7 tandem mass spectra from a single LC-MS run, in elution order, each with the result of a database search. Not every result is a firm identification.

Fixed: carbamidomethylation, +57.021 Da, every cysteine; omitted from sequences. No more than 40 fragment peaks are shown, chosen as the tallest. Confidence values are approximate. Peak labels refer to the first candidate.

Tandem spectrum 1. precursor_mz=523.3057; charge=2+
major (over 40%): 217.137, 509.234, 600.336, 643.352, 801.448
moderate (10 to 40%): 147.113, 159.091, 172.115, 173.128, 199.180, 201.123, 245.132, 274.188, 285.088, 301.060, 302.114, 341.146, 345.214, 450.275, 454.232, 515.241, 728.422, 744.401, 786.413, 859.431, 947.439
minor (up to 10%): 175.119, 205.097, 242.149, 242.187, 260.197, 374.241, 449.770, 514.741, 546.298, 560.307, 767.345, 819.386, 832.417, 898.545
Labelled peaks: 147.113 [y1]; 260.197 [y2]; 374.241 [y3]; 600.336 [y5]; 728.422 [y6]; 898.545 [y8]; 449.770 [y8 2+]; 205.097 [b2]; 786.413 [b7]; 242.187 [y2-H2O]; 341.146 [PEN internal]; 454.232 [PENL internal]
First choice: FGIKPENLK, probability 0.99
Mods: none
Precursor error: +0.1 ppm
Matched intensity: 32%
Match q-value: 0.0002
Order taken from the database: P5-E6

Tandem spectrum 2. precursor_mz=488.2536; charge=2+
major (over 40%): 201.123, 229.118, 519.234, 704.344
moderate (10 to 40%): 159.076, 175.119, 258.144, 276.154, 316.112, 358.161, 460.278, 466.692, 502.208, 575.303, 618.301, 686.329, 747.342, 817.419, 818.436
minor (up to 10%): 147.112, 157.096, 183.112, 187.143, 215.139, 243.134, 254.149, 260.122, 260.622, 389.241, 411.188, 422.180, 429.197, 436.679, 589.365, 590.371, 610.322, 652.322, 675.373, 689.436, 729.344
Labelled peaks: 147.112 [y1]; 276.154 [y2]; 460.278 [y4]; 575.303 [y5]; 215.139 [b2]; 258.144 [y2-H2O]; 187.143 [a2]
First choice: TIDADLAEK, probability 0.90
Mods: none
Precursor error: +0.6 ppm
Matched intensity: 14%
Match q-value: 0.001
Order taken from the database: T1-I2, D3-A4, L6-A7

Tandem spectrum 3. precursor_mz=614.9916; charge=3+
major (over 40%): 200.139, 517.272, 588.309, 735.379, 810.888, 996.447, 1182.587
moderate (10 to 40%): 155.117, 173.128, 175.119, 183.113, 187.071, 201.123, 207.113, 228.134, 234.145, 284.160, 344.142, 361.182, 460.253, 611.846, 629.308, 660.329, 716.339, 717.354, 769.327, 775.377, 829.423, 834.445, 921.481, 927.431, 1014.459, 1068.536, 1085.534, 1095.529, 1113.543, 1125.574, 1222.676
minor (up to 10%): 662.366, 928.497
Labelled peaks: 234.145 [y2]; 1222.676 [y12]; 611.846 [y12 2+]; 662.366 [y13 2+]; 207.113 [a2]
First choice: FSGEVTPESLHAAGLISK, probability 0.60

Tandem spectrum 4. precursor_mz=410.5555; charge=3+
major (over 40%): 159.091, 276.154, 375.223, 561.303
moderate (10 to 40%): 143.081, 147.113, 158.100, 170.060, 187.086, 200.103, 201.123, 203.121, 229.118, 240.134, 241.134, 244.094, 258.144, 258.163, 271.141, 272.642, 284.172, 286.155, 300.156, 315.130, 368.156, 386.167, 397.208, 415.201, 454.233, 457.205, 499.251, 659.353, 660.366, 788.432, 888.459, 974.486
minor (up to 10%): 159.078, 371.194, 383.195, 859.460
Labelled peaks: 147.113 [y1]; 276.154 [y2]; 375.223 [y3]; 561.303 [y4]; 660.366 [y5]; 788.432 [y7]; 859.460 [y8]; 974.486 [y9]; 143.081 [b2]; 371.194 [b4]; 499.251 [b6]; 258.144 [y2-H2O]; 272.642 [y4-NH3 2+]; 200.103 [AGA internal]; 201.123 [LD-CO internal]; 229.118 [LD internal]; 244.094 [DAG internal]; 286.155 [VW internal]; 300.156 [ALD internal]; 315.130 [DAGA internal]; 159.091 [W immonium]
First choice: AALDAGAVWVEK, probability 0.99
Mods: none
Precursor error: -0.4 ppm
Matched intensity: 67%
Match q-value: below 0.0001
Order taken from the database: none

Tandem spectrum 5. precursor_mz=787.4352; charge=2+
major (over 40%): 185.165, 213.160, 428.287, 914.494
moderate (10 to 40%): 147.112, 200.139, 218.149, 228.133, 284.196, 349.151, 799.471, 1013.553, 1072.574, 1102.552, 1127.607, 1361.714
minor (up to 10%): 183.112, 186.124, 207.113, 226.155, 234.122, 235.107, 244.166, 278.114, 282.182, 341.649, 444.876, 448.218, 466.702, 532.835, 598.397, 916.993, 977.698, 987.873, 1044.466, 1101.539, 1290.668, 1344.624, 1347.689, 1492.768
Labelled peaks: 147.112 [y1]; 218.149 [y2]; 428.287 [y4]; 598.397 [y6]; 799.471 [y8]; 914.494 [y9]; 1013.553 [y10]; 1127.607 [y11]; 1290.668 [y12]; 1361.714 [y13]; 213.160 [b2]; 284.196 [b3]; 200.139 [y2-H2O]; 185.165 [a2]; 207.113 [AY-CO internal]; 235.107 [AY internal]; 278.114 [YN internal]; 282.182 [PLA internal]; 349.151 [AYN internal]; 448.218 [VAYN internal]
First choice: LVAYNVDSNGLPLAK, probability 0.99
Mods: none
Precursor error: +3.0 ppm
Matched intensity: 76%
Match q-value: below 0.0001
Order taken from the database: L1-V2, S8-N9, G10-L11, P12-L13

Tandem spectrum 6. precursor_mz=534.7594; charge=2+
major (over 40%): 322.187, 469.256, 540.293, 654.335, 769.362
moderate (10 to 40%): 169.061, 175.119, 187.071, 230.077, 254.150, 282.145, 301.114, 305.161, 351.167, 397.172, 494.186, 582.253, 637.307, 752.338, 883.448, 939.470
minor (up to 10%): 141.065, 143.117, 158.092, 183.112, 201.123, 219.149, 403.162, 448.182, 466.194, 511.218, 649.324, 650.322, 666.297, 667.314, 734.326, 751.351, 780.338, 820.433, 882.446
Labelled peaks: 175.119 [y1]; 322.187 [y2]; 469.256 [y3]; 540.293 [y4]; 654.335 [y5]; 769.362 [y6]; 882.446 [y7]; 939.470 [y8]; 187.071 [b2]; 158.092 [y1-NH3]; 305.161 [y2-NH3]; 637.307 [y5-NH3]; 751.351 [y6-H2O]; 752.338 [y6-NH3]; 169.061 [b2-H2O]; 282.145 [b3-H2O]; 397.172 [b4-H2O]; 511.218 [b5-H2O]; 582.253 [b6-H2O]; 230.077 [DN internal]; 301.114 [DNA internal]; 448.182 [DNAF internal]; 883.448 [y7 isotope]
First choice: EGLDNAFFR, probability 0.99
Mods: none
Precursor error: +0.6 ppm
Matched intensity: 82%
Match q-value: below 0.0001
Order taken from the database: none

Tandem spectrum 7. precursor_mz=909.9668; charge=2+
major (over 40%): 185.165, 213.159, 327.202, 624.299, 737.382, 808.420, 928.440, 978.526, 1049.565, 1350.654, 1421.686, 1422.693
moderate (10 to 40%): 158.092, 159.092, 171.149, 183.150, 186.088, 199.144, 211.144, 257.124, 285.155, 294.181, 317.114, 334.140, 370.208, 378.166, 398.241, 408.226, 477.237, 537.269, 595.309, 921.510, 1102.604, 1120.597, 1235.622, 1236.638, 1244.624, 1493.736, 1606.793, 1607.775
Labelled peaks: 294.181 [y2]; 408.226 [y3]; 537.269 [y4]; 624.299 [y5]; 737.382 [y6]; 808.420 [y7]; 921.510 [y8]; 978.526 [y9]; 1049.565 [y10]; 1120.597 [y11]; 1235.622 [y12]; 1350.654 [y13]; 1421.686 [y14]; 1606.793 [y16]; 213.159 [b2]; 327.202 [b3]; 398.241 [b4]; 1102.604 [y11-H2O]; 185.165 [a2]; 158.092 [NA-CO internal]; 186.088 [NA internal]; 257.124 [NAA internal]; 285.155 [VNA internal]; 1422.693 [y14 isotope]
First choice: IVNAADDAAGLAISENFK, probability 0.99
Mods: none
Precursor error: +1.7 ppm
Matched intensity: 68%
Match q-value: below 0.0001
Order taken from the database: I1-V2, F17-K18

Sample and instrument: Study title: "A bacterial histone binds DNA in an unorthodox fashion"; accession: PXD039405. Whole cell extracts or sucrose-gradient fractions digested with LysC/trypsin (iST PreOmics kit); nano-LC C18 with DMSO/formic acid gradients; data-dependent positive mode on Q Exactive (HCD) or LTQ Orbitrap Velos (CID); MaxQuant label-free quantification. Experimental condition: organism: Bdellovibrio bacteriovorus; material: cells; extract: whole cell extract; method: Q Exactive, HCD, 120 min gradient. For digestion, trypsin was used. MS/MS fragmentation: HCD.